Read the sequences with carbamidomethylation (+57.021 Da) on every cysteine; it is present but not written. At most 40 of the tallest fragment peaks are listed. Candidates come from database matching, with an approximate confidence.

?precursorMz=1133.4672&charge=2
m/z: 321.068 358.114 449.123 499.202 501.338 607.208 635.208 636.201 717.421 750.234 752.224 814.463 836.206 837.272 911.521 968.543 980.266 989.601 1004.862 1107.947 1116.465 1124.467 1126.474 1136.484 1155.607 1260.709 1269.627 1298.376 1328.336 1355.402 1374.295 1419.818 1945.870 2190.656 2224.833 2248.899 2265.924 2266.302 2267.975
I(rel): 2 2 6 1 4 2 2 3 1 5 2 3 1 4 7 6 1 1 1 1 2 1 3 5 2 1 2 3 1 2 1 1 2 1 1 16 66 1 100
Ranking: {"CCQWDSCN[Deamidated]GEGPPTDQLLK": 0.80}
Precursor neutral mass: 2264.920 Da
Identified fragments: 321.068 -> b2, 449.123 -> b3, 501.338 -> y4, 607.208 -> a4, 635.208 -> b4, 717.421 -> y6, 750.234 -> b5, 814.463 -> y7, 837.272 -> b6, 911.521 -> y8, 968.543 -> y9, 980.266 -> b7-NH3, 1124.467 -> p-H2O^2+, 1269.627 -> y12, 1298.376 -> b10, 1355.402 -> b11, 1945.870 -> y17, 2265.924 -> p

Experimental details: The sample was sourced from Mus musculus. Recorded for this sample: material: sperm from caudal epididymis; time: 8 weeks old; multiplexed genotypes: Tmem232 knockout and wild type. Proteolysis: trypsin. The instrument used was timsTOF Pro. Fragment m/z values are singly charged equivalents where a charge could be assigned, and as recorded otherwise.